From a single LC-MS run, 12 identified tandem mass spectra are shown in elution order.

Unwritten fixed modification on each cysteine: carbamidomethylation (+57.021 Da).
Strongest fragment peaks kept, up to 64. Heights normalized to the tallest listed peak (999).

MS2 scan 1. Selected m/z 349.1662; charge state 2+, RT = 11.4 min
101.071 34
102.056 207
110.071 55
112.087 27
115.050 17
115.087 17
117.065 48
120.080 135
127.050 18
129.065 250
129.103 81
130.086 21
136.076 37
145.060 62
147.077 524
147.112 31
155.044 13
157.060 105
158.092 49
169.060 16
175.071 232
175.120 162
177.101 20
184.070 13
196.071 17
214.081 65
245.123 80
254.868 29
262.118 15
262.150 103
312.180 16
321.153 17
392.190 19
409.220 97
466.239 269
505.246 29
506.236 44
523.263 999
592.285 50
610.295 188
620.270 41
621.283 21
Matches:
#1 SSGGFSR | high
Assignments: imm. R-NH3 112.087 | GG internal 115.050 | SG-CO internal 117.065 | imm. F 120.080 | SG-H2O internal 127.050 | SG internal 145.060 | a2+ 147.077 | b2-H2O+ 157.060 | y1-NH3+ 158.092 | b2+ 175.071 | y1+ 175.120 | b3-H2O+ 214.081 | y2-NH3+ 245.123 | GGF internal 262.118 | y2+ 262.150 | y3-NH3+ 392.190 | y3+ 409.220 | y4+ 466.239 | y5-H2O+ 505.246 | y5-NH3+ 506.236 | y5+ 523.263 | y6-H2O+ 592.285 | y6+ 610.295

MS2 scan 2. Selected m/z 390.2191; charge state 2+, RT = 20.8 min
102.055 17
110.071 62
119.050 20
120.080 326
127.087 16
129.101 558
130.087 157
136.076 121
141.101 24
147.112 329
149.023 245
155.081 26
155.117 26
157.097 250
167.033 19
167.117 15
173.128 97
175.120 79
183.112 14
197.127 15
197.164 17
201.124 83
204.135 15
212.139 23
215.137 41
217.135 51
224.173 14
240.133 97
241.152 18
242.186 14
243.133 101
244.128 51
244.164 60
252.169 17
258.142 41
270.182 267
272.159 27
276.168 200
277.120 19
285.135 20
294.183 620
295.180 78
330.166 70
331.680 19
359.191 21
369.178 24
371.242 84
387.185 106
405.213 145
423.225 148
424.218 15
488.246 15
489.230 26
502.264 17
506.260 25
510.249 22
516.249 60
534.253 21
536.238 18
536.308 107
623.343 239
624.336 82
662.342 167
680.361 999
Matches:
#1 VGSLEFK | high
Assignments: imm. E 102.055 | imm. F 120.080 | a2+ 129.101 | y1-NH3+ 130.087 | y1+ 147.112 | b2+ 157.097 | SL-CO internal 173.128 | SL-H2O internal 183.112 | SL internal 201.124 | LE-CO internal 215.137 | LE internal 243.133 | b3+ 244.128 | y2-H2O+ 276.168 | EF internal 277.120 | y2+ 294.183 | SLE internal 330.166 | y6-H2O++ 331.680 | GSLE internal 387.185 | y3-H2O+ 405.213 | y3+ 423.225 | y4+ 536.308 | y5+ 623.343 | y6-H2O+ 662.342 | y6+ 680.361

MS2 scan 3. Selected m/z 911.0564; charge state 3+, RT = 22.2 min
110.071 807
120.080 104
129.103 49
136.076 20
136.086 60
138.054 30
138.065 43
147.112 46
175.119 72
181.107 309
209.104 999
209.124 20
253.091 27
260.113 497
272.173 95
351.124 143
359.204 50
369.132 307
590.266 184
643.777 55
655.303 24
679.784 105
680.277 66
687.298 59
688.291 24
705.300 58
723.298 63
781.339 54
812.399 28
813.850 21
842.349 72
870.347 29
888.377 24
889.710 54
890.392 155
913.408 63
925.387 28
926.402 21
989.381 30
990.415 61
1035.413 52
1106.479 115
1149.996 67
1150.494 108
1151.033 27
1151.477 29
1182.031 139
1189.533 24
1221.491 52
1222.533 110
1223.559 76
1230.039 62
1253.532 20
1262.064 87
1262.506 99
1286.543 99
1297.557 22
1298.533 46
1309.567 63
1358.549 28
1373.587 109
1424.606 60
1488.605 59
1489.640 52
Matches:
#1 HACPSSFTFAHDSPSLM[+15.9949]HDCASPR | high
Assignments: imm. H 110.071 | imm. F 120.080 | y1+ 175.119 | a2+ 181.107 | b2+ 209.104 | HD internal 253.091 | y2+ 272.173 | b3-H2O+ 351.124 | y3+ 359.204 | b3+ 369.132 | y5+ 590.266 | y11++ 643.777 | y12-CH4SO++ 655.303 | b12++ 679.784 | y12++ 687.298 | y6+ 705.300 | b13++ 723.298 | y7+ 842.349 | b8-H2O+ 870.347 | b8+ 888.377 | y16-H2O++ 913.408 | y8+ 989.381 | b10+ 1106.479 | b20++ 1151.477 | y21++ 1182.031 | b22-H2O++ 1221.491 | y22-NH3++ 1253.532 | y11+ 1286.543 | y23++ 1297.557 | b12+ 1358.549 | y12+ 1373.587 | y13+ 1488.605

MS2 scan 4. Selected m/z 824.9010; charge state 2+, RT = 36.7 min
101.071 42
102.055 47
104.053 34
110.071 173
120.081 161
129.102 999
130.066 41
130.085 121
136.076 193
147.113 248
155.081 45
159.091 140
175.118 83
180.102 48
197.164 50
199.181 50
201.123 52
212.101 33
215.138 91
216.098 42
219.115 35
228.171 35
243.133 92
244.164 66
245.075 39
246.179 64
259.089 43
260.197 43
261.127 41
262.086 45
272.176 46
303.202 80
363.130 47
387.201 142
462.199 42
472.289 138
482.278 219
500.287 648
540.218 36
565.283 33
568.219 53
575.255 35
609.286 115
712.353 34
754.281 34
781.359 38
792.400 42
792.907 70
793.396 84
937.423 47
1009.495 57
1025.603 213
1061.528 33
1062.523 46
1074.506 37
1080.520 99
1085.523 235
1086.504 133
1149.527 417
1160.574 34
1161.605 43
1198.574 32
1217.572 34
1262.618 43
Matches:
#1 [-17.0265]-QFKLPDNVDM[+15.9949]ESVK | fairly high
Assignments: imm. Q 101.071 | imm. E 102.055 | imm. M 104.053 | imm. F 120.081 | y1-H2O+ 129.102 | y1-NH3+ 130.085 | y1+ 147.113 | y2-H2O+ 228.171 | y2+ 246.179 | b3+ 387.201 | a4+ 472.289 | b4-H2O+ 482.278 | b4+ 500.287 | y10++ 575.255 | y5+ 609.286 | b6+ 712.353 | y8+ 937.423 | y10+ 1149.527

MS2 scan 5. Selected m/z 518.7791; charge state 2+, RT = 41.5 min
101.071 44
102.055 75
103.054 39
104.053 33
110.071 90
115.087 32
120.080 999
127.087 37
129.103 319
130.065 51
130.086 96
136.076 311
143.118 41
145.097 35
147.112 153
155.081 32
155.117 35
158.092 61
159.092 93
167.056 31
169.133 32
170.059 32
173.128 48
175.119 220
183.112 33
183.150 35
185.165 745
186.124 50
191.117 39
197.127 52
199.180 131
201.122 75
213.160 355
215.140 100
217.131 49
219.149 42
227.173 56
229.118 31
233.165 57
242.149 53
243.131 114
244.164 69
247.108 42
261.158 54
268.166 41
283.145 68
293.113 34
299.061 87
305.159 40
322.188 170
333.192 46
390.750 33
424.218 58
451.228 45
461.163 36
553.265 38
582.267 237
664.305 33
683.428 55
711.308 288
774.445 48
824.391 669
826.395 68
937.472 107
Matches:
#1 VLLEMEFR | high
Assignments: imm. E 102.055 | imm. M 104.053 | imm. F 120.080 | y1-NH3+ 158.092 | y1+ 175.119 | a2+ 185.165 | LL-CO internal 199.180 | b2+ 213.160 | LE-CO internal 215.140 | LL internal 227.173 | LE internal 243.131 | y2-NH3+ 305.159 | y2+ 322.188 | y3+ 451.228 | y4+ 582.267 | y5+ 711.308 | y6+ 824.391 | y7+ 937.472

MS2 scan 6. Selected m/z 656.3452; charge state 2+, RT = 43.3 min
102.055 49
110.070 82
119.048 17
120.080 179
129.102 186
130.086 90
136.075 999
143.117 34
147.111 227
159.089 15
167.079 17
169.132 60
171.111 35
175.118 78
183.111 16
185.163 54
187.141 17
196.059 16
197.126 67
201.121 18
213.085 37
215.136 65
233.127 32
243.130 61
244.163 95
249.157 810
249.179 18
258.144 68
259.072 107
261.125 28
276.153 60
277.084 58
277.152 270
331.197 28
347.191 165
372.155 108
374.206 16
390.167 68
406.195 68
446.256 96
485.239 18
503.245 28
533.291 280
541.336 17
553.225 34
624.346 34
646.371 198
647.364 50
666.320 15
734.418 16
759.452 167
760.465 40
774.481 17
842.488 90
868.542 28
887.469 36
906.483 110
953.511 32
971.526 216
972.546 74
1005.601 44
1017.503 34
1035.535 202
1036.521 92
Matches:
#1 YLEM[+15.9949]LLSVAEK | high
Assignments: imm. E 102.055 | y1-H2O+ 129.102 | y1-NH3+ 130.086 | imm. Y 136.075 | VA-CO internal 143.117 | y1+ 147.111 | VA internal 171.111 | LS-H2O internal 183.111 | LS internal 201.121 | LE-CO internal 215.136 | LE internal 243.130 | a2+ 249.157 | y2-H2O+ 258.144 | EM[+15.9949]-H2O internal 259.072 | M[+15.9949]L internal 261.125 | y2+ 276.153 | EM[+15.9949] internal 277.084 | b2+ 277.152 | y3+ 347.191 | LEM[+15.9949]-H2O internal 372.155 | M[+15.9949]LL internal 374.206 | LEM[+15.9949] internal 390.167 | b3+ 406.195 | y4+ 446.256 | LEM[+15.9949]L internal 503.245 | y5+ 533.291 | b4+ 553.225 | precursor-CH4SO++ 624.346 | y6+ 646.371 | b5+ 666.320 | y7+ 759.452 | y8-CH4SO+ 842.488 | y8+ 906.483 | y9-CH4SO+ 971.526 | y9-H2O+ 1017.503 | y9+ 1035.535 | b9+ 1036.521

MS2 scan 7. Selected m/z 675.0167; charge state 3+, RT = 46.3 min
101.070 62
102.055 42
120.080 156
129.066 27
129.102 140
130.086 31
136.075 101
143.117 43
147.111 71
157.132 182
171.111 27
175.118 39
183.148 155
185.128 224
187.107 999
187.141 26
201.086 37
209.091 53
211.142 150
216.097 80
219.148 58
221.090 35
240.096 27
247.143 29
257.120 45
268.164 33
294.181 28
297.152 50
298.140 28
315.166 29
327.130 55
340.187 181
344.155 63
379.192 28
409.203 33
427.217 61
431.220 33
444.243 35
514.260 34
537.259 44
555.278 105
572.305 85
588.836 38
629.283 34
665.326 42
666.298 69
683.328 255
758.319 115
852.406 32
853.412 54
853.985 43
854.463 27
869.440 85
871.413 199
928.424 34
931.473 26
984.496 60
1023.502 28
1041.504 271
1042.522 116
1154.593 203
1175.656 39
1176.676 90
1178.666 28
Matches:
#1 KAEAGGDELLGLPLESQQPA | fairly high
Assignments: imm. Q 101.070 | imm. E 102.055 | y2+ 187.107 | GLP internal 268.164 | y3-NH3+ 298.140 | y3+ 315.166 | PLE internal 340.187 | SQQ internal 344.155 | PLES internal 427.217 | b6+ 514.260 | PLESQ internal 555.278 | b7+ 629.283 | b8+ 758.319 | y8-NH3+ 852.406 | b9-H2O+ 853.412 | y8+ 869.440 | b9+ 871.413 | b10+ 984.496 | b11-H2O+ 1023.502 | b11+ 1041.504 | b12+ 1154.593

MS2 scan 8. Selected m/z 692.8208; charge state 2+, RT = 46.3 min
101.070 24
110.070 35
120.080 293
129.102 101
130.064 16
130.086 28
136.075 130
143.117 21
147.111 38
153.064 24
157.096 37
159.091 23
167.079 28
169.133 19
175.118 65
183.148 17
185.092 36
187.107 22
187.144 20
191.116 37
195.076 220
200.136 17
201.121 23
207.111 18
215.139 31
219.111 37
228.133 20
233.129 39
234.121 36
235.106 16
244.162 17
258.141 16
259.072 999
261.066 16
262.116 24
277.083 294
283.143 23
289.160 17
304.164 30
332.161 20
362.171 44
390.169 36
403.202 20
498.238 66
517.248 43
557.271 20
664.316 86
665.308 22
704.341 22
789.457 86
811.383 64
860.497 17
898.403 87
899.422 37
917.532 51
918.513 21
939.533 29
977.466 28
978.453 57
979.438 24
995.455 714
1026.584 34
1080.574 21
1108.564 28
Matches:
#1 [+42.0106]-SM[+15.9949]IPSFFNNNR | high
Assignments: imm. F 120.080 | PS-H2O internal 167.079 | y1+ 175.118 | PS internal 185.092 | SF-CO internal 207.111 | FN-CO internal 234.121 | SF internal 235.106 | b2-H2O+ 259.072 | FN internal 262.116 | b2+ 277.083 | y2+ 289.160 | PSF internal 332.161 | a3+ 362.171 | b3+ 390.169 | y3+ 403.202 | y8++ 498.238 | y4+ 517.248 | y5+ 664.316 | y6+ 811.383 | y7+ 898.403 | y8-H2O+ 977.466 | y8-NH3+ 978.453 | y8+ 995.455 | y9+ 1108.564
Apparently also in the isolation window: GVFYGAPAVVTFR (2+, m/z 692.37): b2+ 157.096 | b3+ 304.164 | y7+ 789.457 | y8+ 860.497 | y10+ 1080.574

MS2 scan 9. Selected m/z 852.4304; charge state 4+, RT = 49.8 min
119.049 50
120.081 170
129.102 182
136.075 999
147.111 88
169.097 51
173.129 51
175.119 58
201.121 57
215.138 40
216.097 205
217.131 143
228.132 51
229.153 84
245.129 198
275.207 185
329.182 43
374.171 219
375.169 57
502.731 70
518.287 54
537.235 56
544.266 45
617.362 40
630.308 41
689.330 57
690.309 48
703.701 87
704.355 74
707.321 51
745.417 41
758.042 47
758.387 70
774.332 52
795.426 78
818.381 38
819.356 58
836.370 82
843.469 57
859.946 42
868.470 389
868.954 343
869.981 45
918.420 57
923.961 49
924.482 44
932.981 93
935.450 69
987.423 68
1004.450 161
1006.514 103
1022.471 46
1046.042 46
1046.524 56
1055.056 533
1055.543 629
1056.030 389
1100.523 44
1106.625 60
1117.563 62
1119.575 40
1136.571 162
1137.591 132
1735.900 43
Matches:
#1 TNLNTYEVSIYPFEPSTDTKFTLQVQDKK | high
Assignments: imm. F 120.081 | y1-H2O+ 129.102 | imm. Y 136.075 | y1+ 147.111 | SI-CO internal 173.129 | SI internal 201.121 | TL internal 215.138 | b2+ 216.097 | PF-CO internal 217.131 | NL internal 228.132 | PF internal 245.129 | y2+ 275.207 | b3+ 329.182 | PFE internal 374.171 | y4+ 518.287 | YPFE internal 537.235 | b5+ 544.266 | y5+ 617.362 | PSTDTK internal 630.308 | b6-H2O+ 689.330 | b6-NH3+ 690.309 | y18+++ 703.701 | b6+ 707.321 | y6+ 745.417 | y19+++ 758.042 | b7-H2O+ 818.381 | b7-NH3+ 819.356 | b7+ 836.370 | y15-NH3++ 859.946 | y15++ 868.470 | b8-NH3+ 918.420 | y16-H2O++ 923.961 | y16-NH3++ 924.482 | y16++ 932.981 | b8+ 935.450 | b9-H2O+ 1004.450 | y17++ 1006.514 | b9+ 1022.471 | y18-H2O++ 1046.042 | y18-NH3++ 1046.524 | y18++ 1055.056 | y9+ 1106.625 | b10-H2O+ 1117.563 | y19++ 1136.571 | y15+ 1735.900

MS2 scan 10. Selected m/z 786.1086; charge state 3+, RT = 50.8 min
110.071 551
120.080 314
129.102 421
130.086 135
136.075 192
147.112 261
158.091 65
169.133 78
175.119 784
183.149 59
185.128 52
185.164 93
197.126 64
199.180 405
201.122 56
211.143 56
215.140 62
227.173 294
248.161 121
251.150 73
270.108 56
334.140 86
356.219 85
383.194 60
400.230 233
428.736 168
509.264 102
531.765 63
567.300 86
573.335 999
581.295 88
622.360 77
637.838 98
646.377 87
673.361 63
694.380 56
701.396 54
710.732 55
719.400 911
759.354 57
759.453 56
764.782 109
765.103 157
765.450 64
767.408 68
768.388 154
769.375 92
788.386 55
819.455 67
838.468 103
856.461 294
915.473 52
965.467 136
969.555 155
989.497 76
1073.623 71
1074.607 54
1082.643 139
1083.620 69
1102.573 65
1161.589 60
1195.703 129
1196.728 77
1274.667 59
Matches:
#1 LLEM[+15.9949]GYKNPVLLLHPLGGFTK | high
Assignments: imm. H 110.071 | imm. F 120.080 | y1-H2O+ 129.102 | y1-NH3+ 130.086 | imm. Y 136.075 | y1+ 147.112 | PV-CO internal 169.133 | PL-CO internal 183.149 | PV internal 197.126 | a2+ 199.180 | PL internal 211.143 | b2+ 227.173 | y2+ 248.161 | LH internal 251.150 | b3+ 356.219 | y8++ 428.736 | y5+ 509.264 | b9++ 531.765 | b10++ 581.295 | y6+ 622.360 | b11++ 637.838 | b12++ 694.380 | y7-H2O+ 701.396 | y7+ 719.400 | b14++ 819.455 | y8-H2O+ 838.468 | y8+ 856.461 | b8+ 965.467 | y9+ 969.555 | y10+ 1082.643 | b10+ 1161.589 | y11+ 1195.703 | b11+ 1274.667

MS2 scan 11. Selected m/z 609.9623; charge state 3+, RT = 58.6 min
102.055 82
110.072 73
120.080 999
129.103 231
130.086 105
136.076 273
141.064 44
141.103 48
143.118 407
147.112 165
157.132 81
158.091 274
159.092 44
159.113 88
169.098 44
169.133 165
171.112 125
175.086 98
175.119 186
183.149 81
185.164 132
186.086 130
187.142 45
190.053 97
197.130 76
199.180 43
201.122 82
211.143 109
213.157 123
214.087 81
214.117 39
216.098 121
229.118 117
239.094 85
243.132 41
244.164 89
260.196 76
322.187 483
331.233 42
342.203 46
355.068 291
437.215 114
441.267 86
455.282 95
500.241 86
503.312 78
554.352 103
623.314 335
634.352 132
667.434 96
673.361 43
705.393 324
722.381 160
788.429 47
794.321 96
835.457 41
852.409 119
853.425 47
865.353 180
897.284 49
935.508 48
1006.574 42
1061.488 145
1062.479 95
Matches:
#1 NATNVEEAFM[+15.9949]AMTAAIK | high
Assignments: imm. E 102.055 | imm. F 120.080 | y1-H2O+ 129.103 | y1-NH3+ 130.086 | y1+ 147.112 | a2+ 158.091 | b2+ 186.086 | y2+ 260.196 | y3+ 331.233 | b5+ 500.241 | y5+ 503.312 | y6+ 634.352 | y7+ 705.393 | y8-CH4SO+ 788.429 | y8+ 852.409

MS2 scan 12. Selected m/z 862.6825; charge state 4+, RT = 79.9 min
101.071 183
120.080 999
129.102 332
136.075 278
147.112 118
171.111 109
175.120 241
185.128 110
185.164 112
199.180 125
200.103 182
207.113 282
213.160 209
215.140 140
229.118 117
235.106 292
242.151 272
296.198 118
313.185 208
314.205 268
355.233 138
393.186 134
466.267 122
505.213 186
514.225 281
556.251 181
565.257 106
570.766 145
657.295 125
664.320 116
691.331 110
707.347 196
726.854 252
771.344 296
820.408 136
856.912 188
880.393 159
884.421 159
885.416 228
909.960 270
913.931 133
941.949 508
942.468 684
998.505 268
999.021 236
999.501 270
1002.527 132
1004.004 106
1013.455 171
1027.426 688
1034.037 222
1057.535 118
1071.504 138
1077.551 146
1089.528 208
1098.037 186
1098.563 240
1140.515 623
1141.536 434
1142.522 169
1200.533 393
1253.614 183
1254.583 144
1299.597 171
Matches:
#1 FSSDKVDTM[+15.9949]IIQAIGLLDDLDKELNTYAM[+15.9949]R | high
Assignments: imm. Q 101.071 | imm. F 120.080 | imm. Y 136.075 | IG internal 171.111 | y1+ 175.120 | AI internal 185.128 | QA internal 200.103 | a2+ 207.113 | LD internal 229.118 | b2+ 235.106 | IQA internal 313.185 | IIQ internal 355.233 | y3+ 393.186 | b9-H2O++ 505.213 | b9++ 514.225 | y4+ 556.251 | b5+ 565.257 | b10++ 570.766 | y5+ 657.295 | b6+ 664.320 | b12++ 691.331 | b13++ 726.854 | y6+ 771.344 | y14++ 856.912 | b8+ 880.393 | y7+ 884.421 | y16-CH4SO++ 909.960 | y16++ 941.949 | y17++ 998.505 | y8+ 1013.455 | b9+ 1027.426 | y18++ 1034.037 | y19-NH3++ 1089.528 | y19++ 1098.037 | b10+ 1140.515 | y9+ 1141.536 | b11+ 1253.614

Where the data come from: Species sampled: Arabidopsis thaliana. The study asks how heat stress changes the nuclear proteome of Arabidopsis seedlings. Nuclei were isolated from 15-day-old Col-0 seedlings at 22 °C, after 37 °C for 4 h or 24 h, and after 24 h recovery at 22 °C, with three biological replicates each, and analysed by label-free quantification. Conditions of this sample: strain: Col-0; material: seedling nuclei; time: 15-day-old seedlings; medium: MS medium with 1% sucrose; extract: nuclear protein extract. Digestion enzyme: trypsin. Measured on Q Exactive Plus.